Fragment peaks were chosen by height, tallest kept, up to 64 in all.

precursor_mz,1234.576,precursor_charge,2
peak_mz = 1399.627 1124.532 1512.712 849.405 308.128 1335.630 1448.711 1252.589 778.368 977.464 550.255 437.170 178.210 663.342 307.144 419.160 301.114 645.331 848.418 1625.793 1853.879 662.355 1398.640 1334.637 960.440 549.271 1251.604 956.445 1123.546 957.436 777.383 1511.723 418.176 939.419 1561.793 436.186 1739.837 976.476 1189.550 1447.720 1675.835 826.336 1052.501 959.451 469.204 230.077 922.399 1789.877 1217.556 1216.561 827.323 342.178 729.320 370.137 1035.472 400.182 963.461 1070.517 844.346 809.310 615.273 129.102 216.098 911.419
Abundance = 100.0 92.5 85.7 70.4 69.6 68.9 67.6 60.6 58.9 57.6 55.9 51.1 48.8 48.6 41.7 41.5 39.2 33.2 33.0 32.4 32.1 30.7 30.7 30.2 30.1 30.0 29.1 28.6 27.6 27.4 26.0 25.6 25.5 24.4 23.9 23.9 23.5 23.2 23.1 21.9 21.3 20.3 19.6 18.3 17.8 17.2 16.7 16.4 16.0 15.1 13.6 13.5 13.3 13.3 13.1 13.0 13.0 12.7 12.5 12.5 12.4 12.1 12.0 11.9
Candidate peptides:
1. VDGGASQNN[Deamidated]LLM[Oxidation]QFQADLLEC[Carbamidomethyl]K 0.55
2. VDGGASQNNLLM[Oxidation]QFQ[Deamidated]ADLLEC[Carbamidomethyl]K 0.25
3. VDGGASQNNLLM[Oxidation]Q[Deamidated]FQADLLEC[Carbamidomethyl]K 0.15
Matched peaks for the leading candidate: [(129.102, "y1-18"), (216.098, "int GAS"), (230.077, "int DGG"), (301.114, "int DGGA"), (307.144, "y2"), (400.182, "b5"), (418.176, "y3-18"), (419.160, "y3-17"), (436.186, "y3"), (469.204, "b6-18"), (549.271, "y4"), (615.273, "b7"), (645.331, "y5-17"), (662.355, "y5"), (729.320, "b8"), (777.383, "y6"), (826.336, "b9-18"), (827.323, "b9-17"), (844.346, "b9"), (848.418, "y7"), (939.419, "b10-18"), (957.436, "b10"), (959.451, "y8-17"), (976.476, "y8"), (1052.501, "b11-18"), (1070.517, "b11"), (1123.546, "y9"), (1189.550, "a12"), (1217.556, "b12"), (1251.604, "y10"), (1334.637, "y11-64"), (1398.640, "y11"), (1447.720, "y12-64"), (1511.723, "y12"), (1675.835, "y14-64"), (1739.837, "y14"), (1789.877, "y15-64"), (1853.879, "y15")]

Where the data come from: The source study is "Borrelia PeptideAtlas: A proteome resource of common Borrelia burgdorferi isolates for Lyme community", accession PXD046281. Species sampled: Borreliella burgdorferi. The sample: run type: fraction series; strain: B31-5A4; extract: total proteome, high pH reversed-phase fractionation; fraction: fraction 1.